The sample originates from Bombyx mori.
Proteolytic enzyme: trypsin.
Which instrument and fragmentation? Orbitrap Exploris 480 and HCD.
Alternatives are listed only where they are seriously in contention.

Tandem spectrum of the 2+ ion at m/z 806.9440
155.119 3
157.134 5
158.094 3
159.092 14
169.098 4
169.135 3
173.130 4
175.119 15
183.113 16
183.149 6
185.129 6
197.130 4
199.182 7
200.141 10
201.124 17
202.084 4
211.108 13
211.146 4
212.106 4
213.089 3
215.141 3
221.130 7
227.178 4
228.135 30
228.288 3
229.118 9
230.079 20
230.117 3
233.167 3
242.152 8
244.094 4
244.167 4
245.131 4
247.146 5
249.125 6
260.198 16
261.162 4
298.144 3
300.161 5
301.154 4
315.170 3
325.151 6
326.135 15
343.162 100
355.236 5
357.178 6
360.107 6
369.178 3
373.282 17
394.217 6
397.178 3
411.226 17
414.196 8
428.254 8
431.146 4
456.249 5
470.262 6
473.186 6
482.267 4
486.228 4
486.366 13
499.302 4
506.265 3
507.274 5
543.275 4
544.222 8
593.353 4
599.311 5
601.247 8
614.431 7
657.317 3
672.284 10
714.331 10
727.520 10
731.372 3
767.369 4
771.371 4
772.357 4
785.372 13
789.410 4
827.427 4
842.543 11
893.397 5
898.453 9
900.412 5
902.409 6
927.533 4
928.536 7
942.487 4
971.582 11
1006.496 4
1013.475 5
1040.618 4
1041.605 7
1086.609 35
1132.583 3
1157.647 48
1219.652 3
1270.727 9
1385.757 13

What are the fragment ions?
260.198 (y2), 373.282 (y3), 486.366 (y4), 614.431 (y5), 842.543 (y7), 971.582 (y8), 1086.609 (y9), 1157.647 (y10), 1270.727 (y11), 1385.757 (y12), 228.135 (b2), 343.162 (b3), 456.249 (b4), 211.108 (b2-NH3), 325.151 (b3-H2O), 326.135 (b3-NH3), 200.141 (a2), 315.170 (a3), 428.254 (a4), 157.134 (internal-LA-CO), 185.129 (internal-LA), 199.182 (internal-II-CO), 201.124 (internal-DL-CO), 202.084 (internal-ND-CO), 227.178 (internal-II), 229.118 (internal-DL), 230.079 (internal-ND), 242.152 (internal-LQ), 355.236 (internal-LQI), 357.178 (internal-DLQ), 360.107 (internal-DED), 470.262 (internal-DLQI)

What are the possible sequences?
1) LNDLADEDLQIILK - very strong

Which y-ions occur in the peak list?
y2, y3, y4, y5, y7, y8, y9, y10, y11 and y12.

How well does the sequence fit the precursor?
+0.9 ppm, based on a calculated m/z of 806.9433.